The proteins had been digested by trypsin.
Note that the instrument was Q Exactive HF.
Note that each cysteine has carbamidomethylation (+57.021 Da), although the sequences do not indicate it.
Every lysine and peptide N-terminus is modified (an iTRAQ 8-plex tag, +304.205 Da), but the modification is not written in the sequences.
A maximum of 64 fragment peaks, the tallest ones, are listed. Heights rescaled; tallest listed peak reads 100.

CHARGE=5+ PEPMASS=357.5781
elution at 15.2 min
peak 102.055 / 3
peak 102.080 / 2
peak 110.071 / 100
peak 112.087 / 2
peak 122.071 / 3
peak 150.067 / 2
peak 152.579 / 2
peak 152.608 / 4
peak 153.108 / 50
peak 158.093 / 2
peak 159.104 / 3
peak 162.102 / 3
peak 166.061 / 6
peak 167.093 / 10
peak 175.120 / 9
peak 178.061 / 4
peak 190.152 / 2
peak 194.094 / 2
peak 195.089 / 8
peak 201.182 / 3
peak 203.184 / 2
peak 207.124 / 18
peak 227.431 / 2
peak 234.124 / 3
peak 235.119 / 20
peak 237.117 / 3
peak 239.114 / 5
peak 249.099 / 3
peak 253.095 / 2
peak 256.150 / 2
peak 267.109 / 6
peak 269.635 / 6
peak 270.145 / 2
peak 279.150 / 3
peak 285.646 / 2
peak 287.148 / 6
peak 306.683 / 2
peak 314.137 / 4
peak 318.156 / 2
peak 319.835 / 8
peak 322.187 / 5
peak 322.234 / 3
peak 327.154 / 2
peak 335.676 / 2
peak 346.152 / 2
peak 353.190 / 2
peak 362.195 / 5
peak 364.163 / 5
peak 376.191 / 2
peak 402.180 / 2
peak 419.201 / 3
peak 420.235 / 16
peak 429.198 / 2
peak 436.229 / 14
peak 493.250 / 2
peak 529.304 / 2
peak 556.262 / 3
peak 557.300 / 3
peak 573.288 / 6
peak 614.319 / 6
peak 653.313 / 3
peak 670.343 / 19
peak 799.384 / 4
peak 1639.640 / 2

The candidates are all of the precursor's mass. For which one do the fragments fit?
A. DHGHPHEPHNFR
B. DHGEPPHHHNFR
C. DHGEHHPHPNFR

A, DHGHPHEPHNFR.

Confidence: 99%
Assignments: imm(H) at 110.07, HP internal at 235.12, y5+ at 670.34, HP-CO internal at 207.12, b1+ at 420.24, y3+ at 436.23, HG-CO internal at 167.09, y1+ at 175.12, HG internal at 195.09, y4+ at 573.29, HE internal at 267.11, y4++ at 287.15, b3+ at 614.32, y2+ at 322.19, HE-CO internal at 239.11, PHE internal at 364.16, y6+ at 799.38, imm(E) at 102.06, b2++ at 279.15, y3-NH3+ at 419.20, HE-H2O internal at 249.10, y5-NH3+ at 653.31, b2+ at 557.30, y4-NH3+ at 556.26, PHE-H2O internal at 346.15, a2+ at 529.30, b4++ at 376.19, b2-H2O++ at 270.15, imm(R-NH3) at 112.09, y1-NH3+ at 158.09, y5++ at 335.68, b6++ at 493.25, HGHP internal at 429.20